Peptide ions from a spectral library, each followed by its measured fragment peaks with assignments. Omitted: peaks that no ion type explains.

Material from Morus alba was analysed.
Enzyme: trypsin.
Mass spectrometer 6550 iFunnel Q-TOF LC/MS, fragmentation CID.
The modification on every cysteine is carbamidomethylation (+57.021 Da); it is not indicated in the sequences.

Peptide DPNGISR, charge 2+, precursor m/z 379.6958
70.065,334 "imm(P)"
86.094,405 "imm(L/I)"
87.054,388 "imm(N)"
185.089,799 "a2"
213.084,255 "b2"
262.147,244 "y2"
265.138,285 "y5-NH3^2"
322.180,687 "y6^2"
327.124,201 "b3"
371.181,999 "p-NH3^2"
432.254,392 "y4"
497.235,183 "b5"
546.293,210 "y5"
Confidence: 95%